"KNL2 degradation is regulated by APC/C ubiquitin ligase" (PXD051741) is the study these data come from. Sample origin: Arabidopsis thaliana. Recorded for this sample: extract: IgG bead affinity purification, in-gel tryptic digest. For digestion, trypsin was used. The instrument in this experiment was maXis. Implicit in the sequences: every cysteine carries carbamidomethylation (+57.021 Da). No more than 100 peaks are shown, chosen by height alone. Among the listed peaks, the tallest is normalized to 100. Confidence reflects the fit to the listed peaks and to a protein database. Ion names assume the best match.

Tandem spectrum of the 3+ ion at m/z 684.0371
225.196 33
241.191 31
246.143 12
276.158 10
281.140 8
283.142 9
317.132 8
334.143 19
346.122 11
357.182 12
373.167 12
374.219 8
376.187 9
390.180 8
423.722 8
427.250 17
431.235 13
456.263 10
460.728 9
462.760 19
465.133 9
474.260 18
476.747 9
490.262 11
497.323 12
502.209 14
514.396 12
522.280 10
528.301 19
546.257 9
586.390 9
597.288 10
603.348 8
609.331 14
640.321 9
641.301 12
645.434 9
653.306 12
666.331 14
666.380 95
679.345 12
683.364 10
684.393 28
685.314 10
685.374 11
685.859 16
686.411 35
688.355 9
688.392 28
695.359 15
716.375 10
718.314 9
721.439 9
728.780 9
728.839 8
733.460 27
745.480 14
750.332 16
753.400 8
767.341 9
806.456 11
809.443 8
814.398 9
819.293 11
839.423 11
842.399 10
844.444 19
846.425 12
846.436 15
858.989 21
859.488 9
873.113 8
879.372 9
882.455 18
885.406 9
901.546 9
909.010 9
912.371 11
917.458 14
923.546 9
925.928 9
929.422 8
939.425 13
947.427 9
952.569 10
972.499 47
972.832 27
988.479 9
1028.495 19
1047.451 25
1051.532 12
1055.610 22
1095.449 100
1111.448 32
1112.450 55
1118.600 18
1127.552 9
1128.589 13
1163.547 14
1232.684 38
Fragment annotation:
ion	m/z
b3	334.143
b4-H2O	502.209
y5	586.390
y6	733.460
b15^2	839.423
y15^2	858.989
y15^2 iso1	859.488
y10-NH3	1118.600
y11	1232.684
Sequence: M[Oxidation]SVWGIKPDVSTFNVLIK (90%)
Elemental formula: C95H152N22O26S
Mass error: -3.6 ppm
Matched intensity: 10%
Cleavages seen: 5 of 17
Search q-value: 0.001